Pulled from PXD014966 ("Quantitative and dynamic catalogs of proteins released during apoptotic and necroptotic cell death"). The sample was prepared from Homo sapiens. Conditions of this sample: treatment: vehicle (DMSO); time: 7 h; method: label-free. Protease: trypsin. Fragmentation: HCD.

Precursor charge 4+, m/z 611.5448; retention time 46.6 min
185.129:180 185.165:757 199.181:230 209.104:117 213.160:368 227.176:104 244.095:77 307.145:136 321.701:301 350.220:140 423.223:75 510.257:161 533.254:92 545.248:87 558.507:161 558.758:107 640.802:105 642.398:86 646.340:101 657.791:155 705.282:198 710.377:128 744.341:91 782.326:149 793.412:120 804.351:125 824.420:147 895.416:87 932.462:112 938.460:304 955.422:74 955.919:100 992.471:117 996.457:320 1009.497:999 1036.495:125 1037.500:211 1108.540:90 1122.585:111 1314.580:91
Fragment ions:
307.145 → y2+ +C[+57.0215]K
545.248 → y4+ +TH
705.282 → y5+ +C[+57.0215]
804.351 → y6+ +V
1314.580 → y10+
657.791 → y10++
955.422 → y15++
744.341 → y18+++ +HAL
558.507 → y18++++
213.160 → b2+ +VI
350.220 → b3+ +H
185.165 → a2+
558.758 → y18++++ M+1
955.919 → y15++ M+1
Candidate: VIHALGQSWHPEHFVC[+57.0215]THC[+57.0215]K, probability 90%
Mods: carbamidomethylation on C16 and carbamidomethylation on C19
Calculated mass: 2442.1474 Da
Mass error: +1.1 ppm
Backbone bonds with an ion: 8 of 19
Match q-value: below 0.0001
From protein: Leupaxin (LPXN, O60711)
Residues: 163-182
Observed mass: 2442.150 Da
Probably co-isolated: VLANNSLSFEK (2+), giving y3+ 423.223, y4+ 510.257, y6+ 710.377, y7+ 824.420, y8+ 938.460, y9+ 1009.497, y10+ 1122.585